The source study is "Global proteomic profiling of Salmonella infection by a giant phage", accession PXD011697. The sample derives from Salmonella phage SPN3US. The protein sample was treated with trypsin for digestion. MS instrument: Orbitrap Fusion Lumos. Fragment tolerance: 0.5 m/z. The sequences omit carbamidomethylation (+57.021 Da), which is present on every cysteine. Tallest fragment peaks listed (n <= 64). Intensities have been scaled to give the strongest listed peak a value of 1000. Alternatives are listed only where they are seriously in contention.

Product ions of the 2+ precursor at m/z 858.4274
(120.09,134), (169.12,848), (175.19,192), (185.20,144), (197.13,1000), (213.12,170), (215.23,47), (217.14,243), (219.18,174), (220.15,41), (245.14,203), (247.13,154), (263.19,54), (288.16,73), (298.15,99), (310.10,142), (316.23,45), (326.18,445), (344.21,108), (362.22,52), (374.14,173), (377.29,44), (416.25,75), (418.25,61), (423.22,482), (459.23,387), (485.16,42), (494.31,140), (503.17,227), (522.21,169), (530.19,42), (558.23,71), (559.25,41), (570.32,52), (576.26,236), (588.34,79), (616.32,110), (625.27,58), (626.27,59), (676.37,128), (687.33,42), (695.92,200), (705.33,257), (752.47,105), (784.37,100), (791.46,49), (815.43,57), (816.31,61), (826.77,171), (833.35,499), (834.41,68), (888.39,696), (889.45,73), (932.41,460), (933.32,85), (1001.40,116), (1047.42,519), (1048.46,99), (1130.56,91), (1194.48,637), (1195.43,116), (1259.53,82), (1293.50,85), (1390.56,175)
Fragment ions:
ion	m/z
F immonium	120.09
y1	175.19
a2	185.20
b2	213.12
y2-NH3	245.14
b3	310.10
y4	418.25
y5-NH3	530.19
a5	558.23
y6	676.37
a6	687.33
y13^2	752.47
y7	791.46
y8	888.39
y8 iso1	889.45
y9	1001.40
y10	1130.56
y11	1259.53
Candidate: LVPFEELPDEEVGSR (probable, 90%)
Modified residues: none
Intensity explained: 21%
Bonds covered: 10 of 14
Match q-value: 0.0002
Residues the ladder does not order: L1-V2, V12-S14